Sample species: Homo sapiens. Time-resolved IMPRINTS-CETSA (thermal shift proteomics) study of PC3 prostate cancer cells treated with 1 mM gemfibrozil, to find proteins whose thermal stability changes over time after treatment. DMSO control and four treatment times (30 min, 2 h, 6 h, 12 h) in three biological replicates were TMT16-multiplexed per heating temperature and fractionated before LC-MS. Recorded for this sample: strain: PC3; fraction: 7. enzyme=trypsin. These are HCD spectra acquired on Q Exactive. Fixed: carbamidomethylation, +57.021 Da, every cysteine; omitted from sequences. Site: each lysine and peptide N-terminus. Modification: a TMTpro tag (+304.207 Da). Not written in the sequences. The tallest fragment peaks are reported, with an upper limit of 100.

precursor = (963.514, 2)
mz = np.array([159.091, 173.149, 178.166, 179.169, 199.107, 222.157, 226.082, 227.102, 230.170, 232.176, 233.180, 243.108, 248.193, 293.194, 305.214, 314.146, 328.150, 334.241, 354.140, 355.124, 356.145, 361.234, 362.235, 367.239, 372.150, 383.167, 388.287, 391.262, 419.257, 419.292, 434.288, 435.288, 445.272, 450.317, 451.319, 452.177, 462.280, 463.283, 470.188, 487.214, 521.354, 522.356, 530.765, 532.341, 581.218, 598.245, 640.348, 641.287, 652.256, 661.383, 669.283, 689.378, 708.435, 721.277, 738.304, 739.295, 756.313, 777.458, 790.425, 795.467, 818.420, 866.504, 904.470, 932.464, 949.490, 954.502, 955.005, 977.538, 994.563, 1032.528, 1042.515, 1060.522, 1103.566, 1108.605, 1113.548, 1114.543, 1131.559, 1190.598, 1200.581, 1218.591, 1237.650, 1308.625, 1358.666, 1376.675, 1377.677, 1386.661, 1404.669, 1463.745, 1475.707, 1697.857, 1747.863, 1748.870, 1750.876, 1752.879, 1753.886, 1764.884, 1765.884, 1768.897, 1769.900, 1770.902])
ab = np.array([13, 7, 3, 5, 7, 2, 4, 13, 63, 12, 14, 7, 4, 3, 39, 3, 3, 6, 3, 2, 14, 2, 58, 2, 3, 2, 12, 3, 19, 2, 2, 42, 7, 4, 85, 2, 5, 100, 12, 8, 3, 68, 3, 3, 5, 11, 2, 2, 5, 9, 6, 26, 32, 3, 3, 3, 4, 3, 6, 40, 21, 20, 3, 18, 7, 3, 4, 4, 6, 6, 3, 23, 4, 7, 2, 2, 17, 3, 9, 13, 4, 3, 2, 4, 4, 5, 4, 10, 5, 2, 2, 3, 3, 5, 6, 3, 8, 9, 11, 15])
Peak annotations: 451.319 [y1 +K] | 522.356 [y2 +A] | 708.435 [y3 +W] | 795.467 [y4 +S] | 866.504 [y5 +A] | 994.563 [y6 +Q] | 1108.605 [y7 +N] | 1237.650 [y8 +E] | 1463.745 [y10 +PE] | 362.235 [b1 +G] | 463.283 [b2 +T] | 689.378 [b4 +PE] | 818.420 [b5 +E] | 932.464 [b6 +N] | 1060.522 [b7 +Q] | 1131.559 [b8 +A] | 1218.591 [b9 +S] | 1404.669 [b10 +W] | 1475.707 [b11 +A] | 777.458 [y4-H2O] | 977.538 [y6-NH3] | 445.272 [b2-H2O] | 1042.515 [b7-H2O] | 1113.548 [b8-H2O] | 1200.581 [b9-H2O] | 1386.661 [b10-H2O] | 334.241 [a1] | 435.288 [a2] | 532.341 [a3] | 661.383 [a4] | 790.425 [a5] | 904.470 [a6] | 1032.528 [a7] | 1103.566 [a8] | 1190.598 [a9] | 1376.675 [a10] | 954.502 [parent-H2O^2] | 955.005 [parent-NH3^2] | 199.107 [internal-TP] | 227.102 [internal-PE] | 243.108 [internal-NQ] | 314.146 [internal-NQA] | 328.150 [internal-TPE] | 354.140 [internal-ENQ-H2O] | 356.145 [internal-PEE] | 372.150 [internal-ENQ] | 470.188 [internal-PEEN] | 598.245 [internal-PEENQ] | 669.283 [internal-PEENQA] | 159.091 [W immonium] | 305.214 [cleaved tag] | 1114.543 [b8-H2O 13C] | 1377.677 [a10 13C]
Candidate peptides:
#1 GTPEENQASWAK (0.99)
Molecular formula: C72[13C]14H134N18[15N]4O27
Bonds covered: 10 of 11
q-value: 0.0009
Species: Homo sapiens